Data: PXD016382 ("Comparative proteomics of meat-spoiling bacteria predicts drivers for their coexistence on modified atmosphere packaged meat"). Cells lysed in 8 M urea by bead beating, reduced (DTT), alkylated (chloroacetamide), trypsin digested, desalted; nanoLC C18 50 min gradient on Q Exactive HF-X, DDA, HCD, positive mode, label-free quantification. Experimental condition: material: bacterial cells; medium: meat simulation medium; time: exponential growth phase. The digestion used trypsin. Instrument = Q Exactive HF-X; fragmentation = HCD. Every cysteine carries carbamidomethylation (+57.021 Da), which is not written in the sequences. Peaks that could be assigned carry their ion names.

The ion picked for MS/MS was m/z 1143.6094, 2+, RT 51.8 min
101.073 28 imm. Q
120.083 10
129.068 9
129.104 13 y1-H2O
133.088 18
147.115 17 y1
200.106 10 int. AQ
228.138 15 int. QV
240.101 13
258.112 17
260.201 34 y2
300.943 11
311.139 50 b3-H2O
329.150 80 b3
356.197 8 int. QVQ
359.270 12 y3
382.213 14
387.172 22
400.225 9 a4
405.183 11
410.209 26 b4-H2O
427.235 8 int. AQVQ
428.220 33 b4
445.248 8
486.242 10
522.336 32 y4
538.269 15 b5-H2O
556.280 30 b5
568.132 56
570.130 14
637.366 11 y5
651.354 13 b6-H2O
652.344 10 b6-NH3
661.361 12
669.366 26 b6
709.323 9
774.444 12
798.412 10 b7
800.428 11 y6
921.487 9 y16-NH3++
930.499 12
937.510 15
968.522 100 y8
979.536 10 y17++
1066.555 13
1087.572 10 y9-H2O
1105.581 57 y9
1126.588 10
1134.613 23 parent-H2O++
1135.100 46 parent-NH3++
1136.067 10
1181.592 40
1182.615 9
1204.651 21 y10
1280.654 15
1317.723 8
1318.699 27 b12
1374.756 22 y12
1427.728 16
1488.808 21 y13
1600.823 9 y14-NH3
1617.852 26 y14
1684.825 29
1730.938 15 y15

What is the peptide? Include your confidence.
{"EAQVQIENGLVHPAYDYVLK": "95%"}

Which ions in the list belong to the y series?
y1, y2, y3, y4, y5, y6, y8, y9, y10, y12, y13, y14, y15 and y17.

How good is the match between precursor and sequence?
A theoretical m/z of 1143.5919 puts the error at +15.3 ppm.

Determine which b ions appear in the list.
b3, b4, b5, b6, b7 and b12.

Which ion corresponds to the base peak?
The peak at m/z 968.522 belongs to y8, i.e. the last 8 residues (PAYDYVLK), charge 1+.